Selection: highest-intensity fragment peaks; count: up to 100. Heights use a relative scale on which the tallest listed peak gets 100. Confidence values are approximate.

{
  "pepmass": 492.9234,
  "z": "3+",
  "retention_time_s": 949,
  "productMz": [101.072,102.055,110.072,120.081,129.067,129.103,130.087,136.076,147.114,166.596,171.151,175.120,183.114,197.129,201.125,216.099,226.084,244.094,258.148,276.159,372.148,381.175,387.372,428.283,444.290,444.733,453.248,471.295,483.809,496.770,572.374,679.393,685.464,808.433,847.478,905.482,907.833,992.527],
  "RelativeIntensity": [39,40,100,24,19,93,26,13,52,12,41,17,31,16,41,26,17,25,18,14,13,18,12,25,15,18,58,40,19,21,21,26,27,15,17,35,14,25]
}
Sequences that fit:
  NEQISPEAHPNLK - secure
Modified residues: none
Formula: C63H101N19O22
Monoisotopic mass: 1475.7369 Da
Precursor error: +7.8 ppm
Bonds covered: 8 of 12
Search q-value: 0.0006
Neutral mass: 1475.748 Da
Order not fixed by the main ion series: N1-E2, A8-H9, P10-L12
Ions assigned: 101.072 -> immonium Q; 102.055 -> immonium E; 110.072 -> immonium H; 129.103 -> y1-H2O; 130.087 -> y1-NH3; 147.114 -> y1; 183.114 -> internal IS-H2O; 201.125 -> internal IS; 216.099 -> a2; 226.084 -> b2-H2O; 244.094 -> b2; 372.148 -> b3; 444.733 -> y8-NH3²⁺; 453.248 -> y8²⁺; 471.295 -> y4; 496.770 -> y9²⁺; 679.393 -> y6; 808.433 -> y7; 905.482 -> y8; 992.527 -> y9

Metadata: Sample source (organism): Saccharomyces cerevisiae. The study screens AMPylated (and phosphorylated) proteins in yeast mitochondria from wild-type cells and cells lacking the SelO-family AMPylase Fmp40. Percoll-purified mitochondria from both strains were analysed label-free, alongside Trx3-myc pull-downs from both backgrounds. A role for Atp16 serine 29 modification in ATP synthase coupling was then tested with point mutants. Sample details: material: mitochondria; genotype: wild type; method: Orbitrap Exploris 480, DDA positive mode. Enzymatic digestion was performed using trypsin. Fragmentation by HCD.